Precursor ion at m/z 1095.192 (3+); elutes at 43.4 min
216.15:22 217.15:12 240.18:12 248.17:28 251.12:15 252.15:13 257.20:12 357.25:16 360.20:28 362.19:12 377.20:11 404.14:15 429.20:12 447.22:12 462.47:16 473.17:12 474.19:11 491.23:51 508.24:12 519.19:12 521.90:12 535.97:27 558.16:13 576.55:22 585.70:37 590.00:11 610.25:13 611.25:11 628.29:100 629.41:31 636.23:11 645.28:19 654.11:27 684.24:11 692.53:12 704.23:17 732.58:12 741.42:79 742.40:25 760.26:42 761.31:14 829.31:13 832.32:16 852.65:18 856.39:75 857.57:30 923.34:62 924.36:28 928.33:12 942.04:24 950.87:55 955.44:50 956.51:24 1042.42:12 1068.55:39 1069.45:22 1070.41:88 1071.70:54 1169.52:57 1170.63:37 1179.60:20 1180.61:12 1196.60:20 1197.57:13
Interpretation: KIDC[Carbamidomethyl]GADYFVSQPVYSEQQLVDIHNETK [confident, 99%]
Theoretical neutral mass: 3282.5503 Da
Bond coverage: 17 of 27
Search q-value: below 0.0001
Organism: Bacillus subtilis
Precursor neutral mass: 3282.554 Da
Marked peaks:
216.15 22 ?
217.15 12 ?
240.18 12 ?
248.17 28 y2
251.12 15 ?
252.15 13 ?
257.20 12 ?
357.25 16 b3
360.20 28 y3-NH3
362.19 12 ?
377.20 11 y3
404.14 15 ?
429.20 12 ?
447.22 12 ?
462.47 16 b8^2+
473.17 12 y4-H2O
474.19 11 ?
491.23 51 y4
508.24 12 ?
519.19 12 ?
521.90 12 ?
535.97 27 b9^2+
558.16 13 ?
576.55 22 ?
585.70 37 b10^2+
590.00 11 ?
610.25 13 y5-H2O
611.25 11 ?
628.29 100 y5
629.41 31 y5 13C
636.23 11 ?
645.28 19 b6
654.11 27 ?
684.24 11 ?
692.53 12 ?
704.23 17 ?
732.58 12 ?
741.42 79 y6
742.40 25 y6 13C
760.26 42 b7
761.31 14 b7 13C
829.31 13 ?
832.32 16 ?
852.65 18 y14^2+
856.39 75 y7
857.57 30 y7 13C
923.34 62 b8
924.36 28 b8 13C
928.33 12 ?
942.04 24 ?
950.87 55 y16^2+
955.44 50 y8
956.51 24 y8 13C
1042.42 12 a9
1068.55 39 y9
1069.45 22 y9 13C
1070.41 88 b9
1071.70 54 ?
1169.52 57 b10
1170.63 37 b10 13C
1179.60 20 y10-NH3
1180.61 12 y10-NH3 13C
1196.60 20 y10
1197.57 13 y10 13C

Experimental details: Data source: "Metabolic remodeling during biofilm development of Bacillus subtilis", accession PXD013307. The sample derives from Bacillus subtilis subsp. subtilis NCIB 3610 = ATCC 6051 = DSM 10. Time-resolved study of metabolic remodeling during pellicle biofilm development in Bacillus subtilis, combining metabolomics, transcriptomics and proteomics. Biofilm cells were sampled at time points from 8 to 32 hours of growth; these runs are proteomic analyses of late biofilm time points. Sample conditions: strain: NCIB 3610; material: pellicle biofilm cells; time: 28 h. The protease here was trypsin. Fragmented using HCD. MS2 resolution: low (0.5 m/z tolerance).